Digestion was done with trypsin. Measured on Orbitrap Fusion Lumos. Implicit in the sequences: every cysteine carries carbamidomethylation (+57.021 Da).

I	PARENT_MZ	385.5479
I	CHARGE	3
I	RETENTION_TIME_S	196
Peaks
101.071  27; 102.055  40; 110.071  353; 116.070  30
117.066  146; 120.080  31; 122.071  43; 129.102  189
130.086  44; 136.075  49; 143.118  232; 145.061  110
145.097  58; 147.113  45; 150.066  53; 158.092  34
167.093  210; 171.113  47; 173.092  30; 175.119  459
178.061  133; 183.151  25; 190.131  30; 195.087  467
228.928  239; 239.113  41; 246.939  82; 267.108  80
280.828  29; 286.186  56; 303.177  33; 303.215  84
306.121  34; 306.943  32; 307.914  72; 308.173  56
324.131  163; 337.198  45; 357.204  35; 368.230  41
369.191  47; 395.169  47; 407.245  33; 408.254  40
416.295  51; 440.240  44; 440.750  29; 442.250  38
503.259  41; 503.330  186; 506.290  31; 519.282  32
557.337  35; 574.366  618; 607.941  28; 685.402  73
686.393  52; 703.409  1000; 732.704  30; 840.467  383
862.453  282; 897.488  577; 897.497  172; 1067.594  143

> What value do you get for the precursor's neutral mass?
1153.622 Da, where the mass equals 3 times (m/z − 1.00728).

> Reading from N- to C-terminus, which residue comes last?
R = arginine.

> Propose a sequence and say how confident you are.
- SGIGHEASLKR, almost certain

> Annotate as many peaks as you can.
175.119 is y1+ +R | 303.215 is y2+ +K | 416.295 is y3+ +L | 503.330 is y4+ +S | 574.366 is y5+ +A | 703.409 is y6+ +E | 840.467 is y7+ +H | 897.488 is y8+ +G | 1067.594 is y10+ +GI | 145.061 is b2+ +SG | 158.092 is y1-NH3+ | 286.186 is y2-NH3+ | 557.337 is y5-NH3+ | 685.402 is y6-H2O+ | 440.240 is y8-H2O++ | 117.066 is a2+ | 143.118 is int(GI-CO) | 167.093 is int(GH-CO) | 171.113 is int(GI) | 195.087 is int(GH) | 239.113 is int(HE-CO) | 267.108 is int(HE) | 306.121 is int(GHE-H2O) | 308.173 is int(IGH) | 324.131 is int(GHE) | 395.169 is int(GHEA) | 102.055 is E immonium | 110.071 is H immonium

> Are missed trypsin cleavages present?
Yes: after K10 (1 in all).

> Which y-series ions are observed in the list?
y1, y2, y3, y4, y5, y6, y7, y8 and y10.